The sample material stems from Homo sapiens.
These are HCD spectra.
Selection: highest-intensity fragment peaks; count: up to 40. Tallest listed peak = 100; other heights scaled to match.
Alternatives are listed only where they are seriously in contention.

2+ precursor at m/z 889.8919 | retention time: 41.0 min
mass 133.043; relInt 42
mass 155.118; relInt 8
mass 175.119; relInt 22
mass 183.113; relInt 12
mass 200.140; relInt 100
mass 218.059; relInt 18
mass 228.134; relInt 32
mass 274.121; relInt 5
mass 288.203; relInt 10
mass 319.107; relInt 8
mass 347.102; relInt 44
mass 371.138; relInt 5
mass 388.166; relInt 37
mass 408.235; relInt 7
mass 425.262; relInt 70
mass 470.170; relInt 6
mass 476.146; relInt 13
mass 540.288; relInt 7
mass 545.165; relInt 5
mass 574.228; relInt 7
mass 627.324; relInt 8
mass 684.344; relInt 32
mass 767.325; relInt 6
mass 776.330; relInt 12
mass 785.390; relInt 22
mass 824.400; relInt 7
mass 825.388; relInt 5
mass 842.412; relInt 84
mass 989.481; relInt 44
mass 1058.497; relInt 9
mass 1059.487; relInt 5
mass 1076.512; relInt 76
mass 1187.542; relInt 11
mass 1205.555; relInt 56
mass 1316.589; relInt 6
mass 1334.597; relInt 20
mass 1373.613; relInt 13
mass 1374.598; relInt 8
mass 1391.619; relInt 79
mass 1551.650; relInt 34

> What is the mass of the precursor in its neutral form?
The value is 1777.769 Da, the product of (m/z − 1.00728) and 2.

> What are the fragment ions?
175.119 -> y1, 288.203 -> y2, 425.262 -> y3, 540.288 -> y4, 627.324 -> y5, 684.344 -> y6, 785.390 -> y7, 842.412 -> y8, 989.481 -> y9, 1076.512 -> y10, 1205.555 -> y11, 1334.597 -> y12, 1391.619 -> y13, 1551.650 -> y14, 776.330 -> y14 2+, 228.134 -> b2, 388.166 -> b3, 574.228 -> b5, 408.235 -> y3-NH3, 824.400 -> y8-H2O, 825.388 -> y8-NH3, 1058.497 -> y10-H2O, 1059.487 -> y10-NH3, 1187.542 -> y11-H2O, 1316.589 -> y12-H2O, 1373.613 -> y13-H2O, 1374.598 -> y13-NH3, 767.325 -> y14-H2O 2+, 371.138 -> b3-NH3, 200.140 -> a2, 218.059 -> C(cam)G internal, 274.121 -> LC(cam) internal, 347.102 -> C(cam)GE internal, 476.146 -> C(cam)GEE internal, 133.043 -> immonium C(cam)

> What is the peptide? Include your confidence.
1) NLC(cam)GEESFGTGSDHLR (confidence 0.99)

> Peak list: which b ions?
b2, b3 and b5.